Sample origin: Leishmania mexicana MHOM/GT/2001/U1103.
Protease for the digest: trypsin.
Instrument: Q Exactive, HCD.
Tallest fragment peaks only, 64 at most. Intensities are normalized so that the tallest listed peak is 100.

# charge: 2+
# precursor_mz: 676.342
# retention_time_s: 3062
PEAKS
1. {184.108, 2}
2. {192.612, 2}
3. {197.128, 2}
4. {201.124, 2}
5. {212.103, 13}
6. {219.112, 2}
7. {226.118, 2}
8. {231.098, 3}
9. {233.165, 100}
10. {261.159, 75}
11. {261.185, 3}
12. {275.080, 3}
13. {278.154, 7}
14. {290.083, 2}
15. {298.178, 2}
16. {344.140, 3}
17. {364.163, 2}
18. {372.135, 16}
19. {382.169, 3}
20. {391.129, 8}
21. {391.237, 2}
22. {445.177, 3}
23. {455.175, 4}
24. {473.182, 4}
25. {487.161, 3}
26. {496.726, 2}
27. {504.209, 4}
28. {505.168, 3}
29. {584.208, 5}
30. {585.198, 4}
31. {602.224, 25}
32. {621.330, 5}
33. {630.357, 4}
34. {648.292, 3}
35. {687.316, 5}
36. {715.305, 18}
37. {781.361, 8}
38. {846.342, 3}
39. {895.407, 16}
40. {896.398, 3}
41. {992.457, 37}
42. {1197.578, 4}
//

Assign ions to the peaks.
PN-CO internal 184.11 | VP internal 197.13 | PN internal 212.10 | TE internal 231.10 | a_2 233.17 | b_2 261.16 | NC[+57.0215] internal 275.08 | y_2 278.15 | PNC[+57.0215] internal 372.14 | C[+57.0215]TE internal 391.13 | y_3 391.24 | PNC[+57.0215]T internal 473.18 | y_8 2+ 496.73 | NC[+57.0215]TE internal 505.17 | PNC[+57.0215]TE internal 602.22 | y_5 621.33 | PNC[+57.0215]TEI internal 715.31 | y_6 781.36 | y_7 895.41 | y_8 992.46

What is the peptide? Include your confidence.
IFVPNC[+57.0215]TEIMK
Probability: 99%